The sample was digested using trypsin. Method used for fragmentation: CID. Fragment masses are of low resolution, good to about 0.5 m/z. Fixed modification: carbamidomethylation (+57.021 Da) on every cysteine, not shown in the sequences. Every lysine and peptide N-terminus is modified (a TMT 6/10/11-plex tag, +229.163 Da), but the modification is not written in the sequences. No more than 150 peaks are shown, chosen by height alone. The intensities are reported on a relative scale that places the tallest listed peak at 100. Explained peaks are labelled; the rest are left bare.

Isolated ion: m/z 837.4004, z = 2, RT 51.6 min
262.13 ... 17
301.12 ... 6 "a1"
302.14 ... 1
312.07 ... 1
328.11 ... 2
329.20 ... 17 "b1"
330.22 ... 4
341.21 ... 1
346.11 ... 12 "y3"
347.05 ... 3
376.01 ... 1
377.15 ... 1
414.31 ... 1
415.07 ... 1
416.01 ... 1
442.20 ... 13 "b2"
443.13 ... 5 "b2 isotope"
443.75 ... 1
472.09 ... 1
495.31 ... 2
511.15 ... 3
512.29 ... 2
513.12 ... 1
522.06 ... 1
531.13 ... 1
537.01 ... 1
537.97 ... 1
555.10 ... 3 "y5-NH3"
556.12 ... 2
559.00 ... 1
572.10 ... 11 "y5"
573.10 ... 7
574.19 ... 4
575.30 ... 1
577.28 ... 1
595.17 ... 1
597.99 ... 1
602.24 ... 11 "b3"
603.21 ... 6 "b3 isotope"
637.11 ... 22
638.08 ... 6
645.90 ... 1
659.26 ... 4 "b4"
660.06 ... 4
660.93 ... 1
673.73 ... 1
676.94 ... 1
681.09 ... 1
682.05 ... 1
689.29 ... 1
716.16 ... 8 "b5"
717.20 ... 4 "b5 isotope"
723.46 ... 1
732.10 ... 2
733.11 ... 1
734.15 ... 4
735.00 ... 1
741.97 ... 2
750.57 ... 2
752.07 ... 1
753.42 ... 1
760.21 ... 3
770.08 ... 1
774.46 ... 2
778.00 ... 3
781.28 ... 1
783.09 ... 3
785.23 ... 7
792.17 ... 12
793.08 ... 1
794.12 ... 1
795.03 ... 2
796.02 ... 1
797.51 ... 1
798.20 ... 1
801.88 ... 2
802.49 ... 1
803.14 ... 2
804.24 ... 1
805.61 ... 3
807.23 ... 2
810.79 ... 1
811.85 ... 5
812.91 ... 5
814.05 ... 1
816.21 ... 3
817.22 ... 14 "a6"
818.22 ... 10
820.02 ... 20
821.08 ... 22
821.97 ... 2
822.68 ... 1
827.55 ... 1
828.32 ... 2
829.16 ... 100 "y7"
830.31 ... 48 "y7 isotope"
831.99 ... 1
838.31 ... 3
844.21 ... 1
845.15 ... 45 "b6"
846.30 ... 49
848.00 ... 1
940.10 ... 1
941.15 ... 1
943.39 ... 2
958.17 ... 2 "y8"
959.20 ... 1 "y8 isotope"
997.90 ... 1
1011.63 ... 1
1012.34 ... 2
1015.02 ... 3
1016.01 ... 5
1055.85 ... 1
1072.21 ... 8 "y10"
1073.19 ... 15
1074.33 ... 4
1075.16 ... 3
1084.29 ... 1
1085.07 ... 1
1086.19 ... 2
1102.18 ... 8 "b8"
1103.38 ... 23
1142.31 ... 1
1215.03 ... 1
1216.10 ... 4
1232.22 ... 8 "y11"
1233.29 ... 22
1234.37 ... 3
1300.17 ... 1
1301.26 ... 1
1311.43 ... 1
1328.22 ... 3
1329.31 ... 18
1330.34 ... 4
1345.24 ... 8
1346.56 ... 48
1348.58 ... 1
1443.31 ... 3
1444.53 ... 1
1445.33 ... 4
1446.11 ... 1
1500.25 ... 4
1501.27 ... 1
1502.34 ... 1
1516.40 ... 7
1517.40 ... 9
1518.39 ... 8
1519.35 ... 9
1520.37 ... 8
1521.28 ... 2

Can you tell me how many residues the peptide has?
13 residues long.

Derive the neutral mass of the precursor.
Multiplying (m/z − 1.00728) by 2 gives a neutral mass of 1672.786 Da.

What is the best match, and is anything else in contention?
VLCGGEPCPENGR (confidence 0.99)

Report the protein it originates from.
Membrane-associated guanylate kinase, WW and PDZ domain-containing protein 2 (Magi2, Q9WVQ1), residues 861 to 873 (shared; other genes: 1).